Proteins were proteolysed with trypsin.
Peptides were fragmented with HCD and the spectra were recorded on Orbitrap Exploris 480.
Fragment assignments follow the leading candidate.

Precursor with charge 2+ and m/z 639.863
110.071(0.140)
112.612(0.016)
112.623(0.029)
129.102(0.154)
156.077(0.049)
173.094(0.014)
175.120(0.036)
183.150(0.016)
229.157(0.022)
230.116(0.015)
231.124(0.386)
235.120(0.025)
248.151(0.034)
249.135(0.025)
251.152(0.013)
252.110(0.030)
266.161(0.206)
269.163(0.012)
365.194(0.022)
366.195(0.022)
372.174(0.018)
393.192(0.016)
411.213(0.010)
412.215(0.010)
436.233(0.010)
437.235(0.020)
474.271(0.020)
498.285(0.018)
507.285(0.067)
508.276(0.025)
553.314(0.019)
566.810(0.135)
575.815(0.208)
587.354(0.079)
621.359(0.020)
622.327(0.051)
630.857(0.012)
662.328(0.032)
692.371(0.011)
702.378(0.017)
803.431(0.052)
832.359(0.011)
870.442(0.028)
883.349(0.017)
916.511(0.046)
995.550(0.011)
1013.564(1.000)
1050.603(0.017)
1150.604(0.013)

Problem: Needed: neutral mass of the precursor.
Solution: 1277.711 Da [(m/z − 1.00728) × 2].

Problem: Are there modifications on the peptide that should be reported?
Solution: No, none.

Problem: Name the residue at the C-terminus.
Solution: Arginine, i.e. R.

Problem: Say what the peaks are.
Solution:
mz,ion
175.12,y1+ +R
474.27,y4+ +GIE
587.35,y5+ +I
702.38,y6+ +D
803.43,y7+ +T
916.51,y8+ +L
1013.56,y9+ +P
507.29,y9++
575.82,y10++ +H
266.16,b2+ +KH
692.37,b6+
995.55,y9-H2O+
498.29,y9-H2O++
566.81,y10-H2O++
248.15,b2-H2O+
249.14,b2-NH3+
630.86,parent-H2O++
235.12,internal-HP
110.07,H immonium

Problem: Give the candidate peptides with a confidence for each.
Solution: KHPLTDIGIER (99%)